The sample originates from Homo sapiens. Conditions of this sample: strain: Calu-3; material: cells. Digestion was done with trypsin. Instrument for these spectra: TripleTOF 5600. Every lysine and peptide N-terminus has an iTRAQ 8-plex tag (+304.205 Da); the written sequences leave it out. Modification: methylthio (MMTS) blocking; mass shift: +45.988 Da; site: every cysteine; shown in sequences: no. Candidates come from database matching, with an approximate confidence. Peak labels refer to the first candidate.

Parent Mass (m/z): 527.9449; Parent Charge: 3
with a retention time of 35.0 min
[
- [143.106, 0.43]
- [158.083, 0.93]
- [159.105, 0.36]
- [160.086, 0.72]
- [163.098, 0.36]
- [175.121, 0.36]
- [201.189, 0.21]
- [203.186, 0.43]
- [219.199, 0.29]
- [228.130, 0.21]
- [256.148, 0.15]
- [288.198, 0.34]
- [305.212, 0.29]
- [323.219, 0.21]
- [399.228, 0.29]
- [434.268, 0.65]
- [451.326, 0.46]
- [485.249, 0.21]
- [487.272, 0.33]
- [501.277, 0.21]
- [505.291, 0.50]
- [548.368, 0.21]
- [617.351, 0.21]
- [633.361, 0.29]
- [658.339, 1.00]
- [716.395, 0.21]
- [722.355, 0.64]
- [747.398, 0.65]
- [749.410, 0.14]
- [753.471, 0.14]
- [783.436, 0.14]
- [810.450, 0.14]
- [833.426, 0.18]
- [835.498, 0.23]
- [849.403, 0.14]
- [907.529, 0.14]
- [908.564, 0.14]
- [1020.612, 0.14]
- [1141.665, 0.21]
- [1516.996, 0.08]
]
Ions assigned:
y1	175.121
y2	288.198
y3-18	399.228
b2-18	487.272
b2	505.291
b3	633.361
y6	722.355
b4	747.398
Candidates, best first:
* EAQNLSAM[Oxidation]EIR [0.99]
PTMs: oxidation on M8; Calculated monoisotopic mass: 1580.8135 Da; Error: -0.4 ppm; Cleavages seen: 6 of 10; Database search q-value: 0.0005; Protein match: Isoleucine--tRNA ligase, mitochondrial (IARS2, Q9NSE4); Protein positions: 171-181; Observed mass: 1580.813 Da; Order taken from the database: E1-A2, S6-E9